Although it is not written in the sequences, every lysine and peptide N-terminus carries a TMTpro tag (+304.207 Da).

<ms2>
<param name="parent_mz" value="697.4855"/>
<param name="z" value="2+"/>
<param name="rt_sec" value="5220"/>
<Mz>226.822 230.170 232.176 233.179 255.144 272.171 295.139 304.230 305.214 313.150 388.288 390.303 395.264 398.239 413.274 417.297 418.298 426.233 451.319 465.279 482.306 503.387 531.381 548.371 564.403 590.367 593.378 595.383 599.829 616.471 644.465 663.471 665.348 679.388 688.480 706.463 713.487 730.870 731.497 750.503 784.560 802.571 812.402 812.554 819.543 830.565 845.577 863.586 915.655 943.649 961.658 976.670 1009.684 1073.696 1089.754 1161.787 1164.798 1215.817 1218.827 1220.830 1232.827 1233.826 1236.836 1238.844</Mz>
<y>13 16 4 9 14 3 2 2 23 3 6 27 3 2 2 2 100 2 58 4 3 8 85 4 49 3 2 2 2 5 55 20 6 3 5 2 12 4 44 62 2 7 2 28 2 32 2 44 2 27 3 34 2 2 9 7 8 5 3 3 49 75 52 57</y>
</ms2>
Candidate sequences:
1) LIISVLK [60%]
2) LILSVIK [35%]
Mass alone cannot separate the I and L versions.
Observed mass: 1392.956 Da
Fragment assignments for the leading candidate: 305.214 -> whole tag, 390.303 -> a1, 413.274 -> int. IISV, 418.298 -> b1, 451.319 -> y1, 503.387 -> a2, 531.381 -> b2, 564.403 -> y2, 616.471 -> a3, 644.465 -> b3, 663.471 -> y3, 688.480 -> p-H2O++, 713.487 -> b4-H2O, 731.497 -> b4, 750.503 -> y4, 802.571 -> a5, 812.554 -> b5-H2O, 830.565 -> b5, 845.577 -> y5-H2O, 863.586 -> y5, 915.655 -> a6, 943.649 -> b6, 976.670 -> y6

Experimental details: The biological source of the sample is Bdellovibrio bacteriovorus HD100. Protease for the digest: trypsin. Acquisition instrument: Orbitrap Fusion Lumos.